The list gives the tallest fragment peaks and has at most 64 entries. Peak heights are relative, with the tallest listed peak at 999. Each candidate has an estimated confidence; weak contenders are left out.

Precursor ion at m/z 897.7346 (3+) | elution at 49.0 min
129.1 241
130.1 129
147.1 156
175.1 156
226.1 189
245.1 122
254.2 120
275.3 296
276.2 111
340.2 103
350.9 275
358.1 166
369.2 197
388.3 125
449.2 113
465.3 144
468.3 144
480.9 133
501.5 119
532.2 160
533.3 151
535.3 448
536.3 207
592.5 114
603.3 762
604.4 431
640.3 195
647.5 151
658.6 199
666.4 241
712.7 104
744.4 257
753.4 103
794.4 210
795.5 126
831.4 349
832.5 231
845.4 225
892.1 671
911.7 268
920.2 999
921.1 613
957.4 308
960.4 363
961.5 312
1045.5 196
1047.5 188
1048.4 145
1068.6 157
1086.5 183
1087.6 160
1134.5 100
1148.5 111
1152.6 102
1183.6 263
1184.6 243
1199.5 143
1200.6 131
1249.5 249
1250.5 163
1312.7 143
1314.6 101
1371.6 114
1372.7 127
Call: RPDYAPMESSDEEDEEFQFIKK with an M+1 precursor
Est. probability: 90%
Formula: C117H172N28O43S; Backbone bonds with an ion: 18 of 21; Organism: Mus musculus; Residues whose order the peaks leave open: E15-Q18
Peak assignments:
129.1 241 a1+ or y1-H2O+
130.1 129 n/a
147.1 156 y1+
175.1 156 n/a
226.1 189 n/a
245.1 122 n/a
254.2 120 b2+
275.3 296 y2+
276.2 111 n/a
340.2 103 n/a
350.9 275 b6++
358.1 166 n/a
369.2 197 b3+
388.3 125 y3+
449.2 113 n/a
465.3 144 n/a
468.3 144 n/a
480.9 133 b8++
501.5 119 n/a
532.2 160 b4+
533.3 151 n/a
535.3 448 y4+
536.3 207 y4+ isotope
592.5 114 y9++
603.3 762 b5+
604.4 431 n/a
640.3 195 n/a
647.5 151 n/a
658.6 199 n/a
666.4 241 n/a
712.7 104 n/a
744.4 257 n/a
753.4 103 n/a
794.4 210 n/a
795.5 126 n/a
831.4 349 b7+
832.5 231 b7+ isotope
845.4 225 y21+++
892.1 671 n/a
911.7 268 n/a
920.2 999 n/a
921.1 613 n/a
957.4 308 n/a
960.4 363 b8+
961.5 312 n/a
1045.5 196 n/a
1047.5 188 b9+
1048.4 145 b9+ isotope
1068.6 157 y8+
1086.5 183 n/a
1087.6 160 n/a
1134.5 100 b10+
1148.5 111 n/a
1152.6 102 n/a
1183.6 263 y9+
1184.6 243 y9+ isotope
1199.5 143 b20-H2O++
1200.6 131 n/a
1249.5 249 b11+
1250.5 163 b11+ isotope
1312.7 143 y10+
1314.6 101 n/a
1371.6 114 n/a
1372.7 127 n/a

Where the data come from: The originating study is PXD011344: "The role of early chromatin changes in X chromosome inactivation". Organism(s): Mus musculus. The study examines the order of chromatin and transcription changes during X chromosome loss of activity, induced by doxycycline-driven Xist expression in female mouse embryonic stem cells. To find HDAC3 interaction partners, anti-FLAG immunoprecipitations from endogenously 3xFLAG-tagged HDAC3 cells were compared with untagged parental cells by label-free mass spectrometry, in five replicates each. Sample conditions: strain: TX1072 female embryonic stem cell line or derived clone; material: embryonic stem cell nuclear extract; extract: anti-FLAG immunoprecipitation, on-bead digest. Protease: trypsin. Instrument: Orbitrap Fusion, HCD. Fragment masses are of low resolution, good to about 0.5 m/z.